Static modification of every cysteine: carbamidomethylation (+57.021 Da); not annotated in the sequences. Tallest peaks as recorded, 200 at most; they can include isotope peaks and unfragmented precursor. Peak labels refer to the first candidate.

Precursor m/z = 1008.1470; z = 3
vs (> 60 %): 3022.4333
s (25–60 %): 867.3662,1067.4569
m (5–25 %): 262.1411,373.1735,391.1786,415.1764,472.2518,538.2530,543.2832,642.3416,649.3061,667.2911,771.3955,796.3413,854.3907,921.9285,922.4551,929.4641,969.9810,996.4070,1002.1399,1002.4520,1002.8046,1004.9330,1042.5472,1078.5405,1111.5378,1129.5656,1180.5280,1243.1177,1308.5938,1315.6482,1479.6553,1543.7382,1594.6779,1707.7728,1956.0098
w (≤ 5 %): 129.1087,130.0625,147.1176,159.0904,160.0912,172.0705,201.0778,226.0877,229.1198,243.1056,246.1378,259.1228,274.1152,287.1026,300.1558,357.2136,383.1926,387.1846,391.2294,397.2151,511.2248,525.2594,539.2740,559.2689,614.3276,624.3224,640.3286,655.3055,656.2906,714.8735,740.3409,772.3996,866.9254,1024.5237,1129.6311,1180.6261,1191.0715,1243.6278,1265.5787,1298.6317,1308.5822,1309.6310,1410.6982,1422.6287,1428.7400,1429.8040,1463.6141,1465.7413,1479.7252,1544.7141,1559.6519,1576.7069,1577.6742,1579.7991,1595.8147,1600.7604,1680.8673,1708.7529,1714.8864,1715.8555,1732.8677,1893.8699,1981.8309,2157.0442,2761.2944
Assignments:
m/z 262.1411: y2
m/z 391.1786: y3
m/z 538.2530: y4
m/z 667.2911: y5
m/z 796.3413: y6
m/z 867.3662: y7
m/z 996.4070: y8
m/z 1067.4569: y9
m/z 1180.5280: y10
m/z 1308.5938: y11
m/z 1422.6287: y12
m/z 1479.6553: y13
m/z 740.3409: y13^2
m/z 1594.6779: y14
m/z 1707.7728: y15
m/z 854.3907: y15^2
m/z 1893.8699: y16
m/z 357.2136: b3
m/z 543.2832: b5
m/z 642.3416: b6
m/z 771.3955: b7
m/z 929.4641: b9
m/z 1042.5472: b10
m/z 1129.5656: b11
m/z 1315.6482: b12
m/z 1428.7400: b13
m/z 714.8735: b13^2
m/z 1543.7382: b14
m/z 1600.7604: b15
m/z 1956.0098: b18
m/z 1078.5405: b20^2
m/z 2761.2944: b25
m/z 373.1735: y3-H2O
m/z 1576.7069: y14-H2O
m/z 1577.6742: y14-NH3
m/z 525.2594: b5-H2O
m/z 1024.5237: b10-H2O
m/z 1298.6317: b12-NH3
m/z 1410.6982: b13-H2O
m/z 969.9810: b18-NH3^2
m/z 1002.1399: parent-H2O^3
m/z 1002.4520: parent-NH3^3
m/z 3022.4333: parent
m/z 172.0705: int(GN)
m/z 229.1198: int(VE)
m/z 300.1558: int(AVE)
m/z 387.1846: int(VEGT)
m/z 159.0904: W immonium
m/z 772.3996: b7+i
Suggested sequence: KVEDAVEGTISWLDGNQLAEAEEFEDK - very high, 99%
Mods: none; Backbone bonds with an ion: 21 of 26; Measured neutral mass: 3021.419 Da

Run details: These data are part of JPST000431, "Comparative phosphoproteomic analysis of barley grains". Recorded for this sample: organism: Hordeum vulgare; material: seed embryo; extract: phosphopeptide enrichment (HAMMOC). Digestion: trypsin. Data acquired on TripleTOF 5600.